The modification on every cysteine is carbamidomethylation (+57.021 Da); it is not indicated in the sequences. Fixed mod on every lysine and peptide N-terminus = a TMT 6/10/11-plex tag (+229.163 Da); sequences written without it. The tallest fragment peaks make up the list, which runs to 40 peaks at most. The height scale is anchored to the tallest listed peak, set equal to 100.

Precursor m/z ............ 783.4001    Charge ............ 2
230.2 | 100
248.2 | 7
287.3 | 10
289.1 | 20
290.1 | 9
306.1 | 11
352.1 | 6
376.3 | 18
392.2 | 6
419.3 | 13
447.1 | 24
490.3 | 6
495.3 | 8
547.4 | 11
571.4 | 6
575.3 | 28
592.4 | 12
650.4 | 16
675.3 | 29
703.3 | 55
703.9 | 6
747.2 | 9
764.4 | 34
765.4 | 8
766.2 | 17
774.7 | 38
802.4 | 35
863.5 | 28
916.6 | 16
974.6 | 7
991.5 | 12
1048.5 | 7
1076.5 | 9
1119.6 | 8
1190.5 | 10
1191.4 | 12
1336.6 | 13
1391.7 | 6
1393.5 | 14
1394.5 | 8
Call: GCQQVNCNK
Estimated confidence: confident
Mods: only the fixed ones | Theoretical neutral mass: 1564.7856 Da | Precursor error: +0.0 ppm | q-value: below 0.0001 | Organism: Mus musculus | Observed mass: 1564.786 Da | Stretches of unproven order: none
Peaks accounted for: 287.3 b(1) | 376.3 y(1) | 419.3 a(2) | 447.1 b(2) | 490.3 y(2) | 547.4 a(3) | 575.3 b(3) | 650.4 y(3) | 703.3 b(4) | 764.4 y(4) | 765.4 y(4) isotope | 774.7 precursor-H2O^2+ | 802.4 b(5) | 863.5 y(5) | 916.6 b(6) | 974.6 y(6)-NH3 | 991.5 y(6) | 1048.5 a(7) | 1076.5 b(7) | 1119.6 y(7) | 1190.5 b(8)

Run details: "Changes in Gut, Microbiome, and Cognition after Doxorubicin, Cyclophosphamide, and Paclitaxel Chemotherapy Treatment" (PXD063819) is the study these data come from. The origin of the sample is Mus musculus. The proteins were cleaved with trypsin. Data were collected on Orbitrap Eclipse. Fragments were measured at unit resolution, so match them within 0.5 m/z.